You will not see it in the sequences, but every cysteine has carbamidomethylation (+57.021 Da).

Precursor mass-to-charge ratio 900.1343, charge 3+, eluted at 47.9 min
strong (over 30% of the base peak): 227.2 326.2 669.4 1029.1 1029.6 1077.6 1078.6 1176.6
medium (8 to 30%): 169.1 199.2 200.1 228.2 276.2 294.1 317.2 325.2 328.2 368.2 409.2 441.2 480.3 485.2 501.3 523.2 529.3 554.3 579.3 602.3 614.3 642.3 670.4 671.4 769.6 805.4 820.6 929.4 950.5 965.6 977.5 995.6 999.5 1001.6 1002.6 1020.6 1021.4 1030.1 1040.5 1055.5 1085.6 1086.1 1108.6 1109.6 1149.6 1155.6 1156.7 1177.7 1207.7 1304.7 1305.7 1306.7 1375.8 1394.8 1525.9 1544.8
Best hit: IIVLDPTENCPAAQVGAEQIVADFK 0.99
Explained intensity: 50%
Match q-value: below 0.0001
Protein match: N5-carboxyaminoimidazole ribonucleotide synthase (purK, A9A5N1)
Residues: 31-55
Protein's organism: Nitrosopumilus maritimus
Precursor neutral mass: 2697.381 Da
Residues whose order the peaks leave open: L4-D5, P6-N9, P11-A12, A17-E18, Q19-I20, F24-K25
Assigned peaks:
* 294.1 = y2
* 409.2 = y3
* 480.3 = y4
* 579.3 = y5
* 820.6 = y7
* 1020.6 = y9
* 1077.6 = y10
* 1176.6 = y11
* 1304.7 = y12
* 1375.8 = y13
* 227.2 = b2
* 326.2 = b3
* 554.3 = b5
* 995.6 = b9
* 1155.6 = b10
* 1394.8 = b13
* 276.2 = y2-H2O
* 1525.9 = y15-H2O
* 977.5 = b9-H2O
* 199.2 = a2
* 1021.4 = y9 13C
* 1078.6 = y10 13C
* 1156.7 = b10 13C
* 1177.7 = y11 13C
* 1305.7 = y12 13C

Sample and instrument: The sample under study is from Nitrosopumilus maritimus SCM1. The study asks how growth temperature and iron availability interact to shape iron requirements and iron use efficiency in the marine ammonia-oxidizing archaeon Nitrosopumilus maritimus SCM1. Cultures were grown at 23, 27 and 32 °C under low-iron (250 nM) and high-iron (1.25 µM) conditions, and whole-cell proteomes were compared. Conditions of this sample: strain: SCM1; material: whole cells; medium: trace metal clean medium with 1 mM ammonia. Protease used: trypsin. The mass spectrometer was Orbitrap Fusion. Fragments were measured at unit resolution, so match them within 0.5 m/z.